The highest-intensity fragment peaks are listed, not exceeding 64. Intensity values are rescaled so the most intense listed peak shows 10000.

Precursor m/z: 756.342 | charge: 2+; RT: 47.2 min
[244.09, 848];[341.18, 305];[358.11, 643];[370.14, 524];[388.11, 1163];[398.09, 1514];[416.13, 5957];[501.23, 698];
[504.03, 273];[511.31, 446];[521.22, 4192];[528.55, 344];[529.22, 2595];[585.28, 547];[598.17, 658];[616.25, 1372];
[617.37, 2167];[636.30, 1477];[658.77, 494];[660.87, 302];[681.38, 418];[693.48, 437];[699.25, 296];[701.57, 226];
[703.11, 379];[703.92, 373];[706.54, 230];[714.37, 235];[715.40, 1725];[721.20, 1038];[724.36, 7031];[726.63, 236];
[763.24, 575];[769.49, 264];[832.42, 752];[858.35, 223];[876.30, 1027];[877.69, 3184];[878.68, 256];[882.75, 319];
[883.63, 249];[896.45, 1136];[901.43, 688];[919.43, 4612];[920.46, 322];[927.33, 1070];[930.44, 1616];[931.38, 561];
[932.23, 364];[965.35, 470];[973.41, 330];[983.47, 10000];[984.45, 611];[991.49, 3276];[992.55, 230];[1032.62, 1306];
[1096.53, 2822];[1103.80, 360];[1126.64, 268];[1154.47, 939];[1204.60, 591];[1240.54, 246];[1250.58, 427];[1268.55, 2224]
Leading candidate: [Formyl]-YSHISM[Oxidation]LDYNPK, moderate; else YS[Formyl]HISM[Oxidation]LDYNPK, very low
Same sequence; the site is what is uncertain.
Precursor neutral mass: 1510.669 Da
Fragment matches (top candidate): 244.09 y2+, 341.18 y3-NH3+, 358.11 y3+, 388.11 a3+, 398.09 b3-H2O+, 416.13 b3+, 501.23 a4+, 511.31 b4-H2O+, 521.22 y4+, 529.22 b4+, 598.17 b5-H2O+, 616.25 b5+, 617.37 y10++, 636.30 y5+, 660.87 y11++, 763.24 b6+, 858.35 b7-H2O+, 876.30 b7+, 896.45 y7+, 965.35 y8-H2O+, 973.41 b8-H2O+, 983.47 y8+, 984.45 y8+ isotope, 991.49 b8+, 992.55 b8+ isotope, 1096.53 y9+, 1154.47 b9+, 1240.54 a10+, 1250.58 b10-H2O+, 1268.55 b10+

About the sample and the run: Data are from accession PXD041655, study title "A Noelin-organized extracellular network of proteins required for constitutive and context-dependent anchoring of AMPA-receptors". Species in the dataset: Mus musculus and Rattus norvegicus. Conditions of this sample: method: Orbitrap Elite, nanoLC-MS/MS, CID top-10, positive; genotype: wild type; treatment: affinity purification with anti-His-tag antibody. The protease used was trypsin. The method of fragmentation was CID. Fragments were measured at unit resolution, so match them within 0.5 m/z.